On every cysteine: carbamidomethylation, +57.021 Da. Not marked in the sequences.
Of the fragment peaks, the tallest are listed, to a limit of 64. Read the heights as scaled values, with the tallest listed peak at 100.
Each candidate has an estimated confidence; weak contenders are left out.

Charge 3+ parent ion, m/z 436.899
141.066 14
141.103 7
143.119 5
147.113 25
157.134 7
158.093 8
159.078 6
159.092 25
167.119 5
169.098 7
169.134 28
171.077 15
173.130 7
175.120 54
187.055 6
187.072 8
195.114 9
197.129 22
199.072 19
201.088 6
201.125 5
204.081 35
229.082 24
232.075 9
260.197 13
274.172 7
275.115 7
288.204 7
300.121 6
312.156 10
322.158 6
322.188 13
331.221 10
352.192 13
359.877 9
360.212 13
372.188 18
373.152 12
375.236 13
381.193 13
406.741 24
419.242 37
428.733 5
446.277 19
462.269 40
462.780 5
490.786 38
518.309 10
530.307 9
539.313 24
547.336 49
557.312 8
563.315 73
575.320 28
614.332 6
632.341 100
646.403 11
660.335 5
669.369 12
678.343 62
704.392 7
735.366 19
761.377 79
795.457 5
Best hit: CAPPAPGLVDRR
Assignment confidence: 0.90
Formula: C55H93N19O16S
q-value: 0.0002
Protein: Malate synthase (MS1, Q6X898)
Protein positions: 79-90
Peak identities:
y1 175.12
y9^2 490.79
a2 204.08
y10^2 539.31
y7^2 406.74
y2 331.22
b2 232.08
y10^3 359.88
y10-H2O^2 530.31
y1-NH3 158.09

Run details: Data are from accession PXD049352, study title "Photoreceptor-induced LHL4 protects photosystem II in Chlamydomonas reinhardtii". The sample was taken from Chlamydomonas reinhardtii. Protease used: trypsin. Mass spectrometer: Orbitrap Exploris 480.